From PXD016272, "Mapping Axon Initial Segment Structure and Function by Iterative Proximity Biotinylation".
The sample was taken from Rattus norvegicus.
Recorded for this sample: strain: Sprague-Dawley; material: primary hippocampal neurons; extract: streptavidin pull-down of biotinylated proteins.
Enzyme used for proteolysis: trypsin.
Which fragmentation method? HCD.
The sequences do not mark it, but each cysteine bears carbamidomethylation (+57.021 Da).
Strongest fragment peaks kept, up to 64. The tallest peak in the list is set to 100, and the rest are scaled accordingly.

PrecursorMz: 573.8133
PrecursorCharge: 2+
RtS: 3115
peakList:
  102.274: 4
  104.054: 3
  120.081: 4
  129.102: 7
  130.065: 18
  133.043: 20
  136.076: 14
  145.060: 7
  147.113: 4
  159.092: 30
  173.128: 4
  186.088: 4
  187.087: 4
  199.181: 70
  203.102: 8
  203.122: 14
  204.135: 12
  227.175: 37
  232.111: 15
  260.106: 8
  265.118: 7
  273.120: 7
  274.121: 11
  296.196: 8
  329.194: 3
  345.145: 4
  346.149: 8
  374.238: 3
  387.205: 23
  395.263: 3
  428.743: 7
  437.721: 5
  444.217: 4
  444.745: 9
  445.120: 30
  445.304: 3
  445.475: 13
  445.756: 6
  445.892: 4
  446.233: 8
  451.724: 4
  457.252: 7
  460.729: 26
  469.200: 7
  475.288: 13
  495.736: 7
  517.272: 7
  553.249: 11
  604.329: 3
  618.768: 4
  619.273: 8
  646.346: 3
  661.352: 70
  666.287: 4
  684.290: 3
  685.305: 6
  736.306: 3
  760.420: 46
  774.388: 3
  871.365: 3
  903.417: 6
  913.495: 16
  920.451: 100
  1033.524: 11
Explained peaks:
- 147.113: y1+ +K
- 204.135: y2+ +G
- 374.238: y4+ +GI
- 475.288: y5+ +T
- 604.329: y6+ +E
- 661.352: y7+ +G
- 760.420: y8+ +V
- 920.451: y9+ +C
- 460.729: y9++
- 517.272: y10++ +L
- 227.175: b2+ +IL
- 387.205: b3+ +C
- 129.102: y1-H2O+
- 903.417: y9-NH3+
- 451.724: y9-H2O++
- 199.181: a2+
- 232.111: int CV-CO
- 260.106: int CV
- 274.121: int LC
- 133.043: immonium C(cam)
Putative peptide: ILCVGETGIGK [weak, 50%] / ILCVGETGLGK [weak, 50%]
These differ only by I and L, which have the same mass.
Observed mass: 1145.612 Da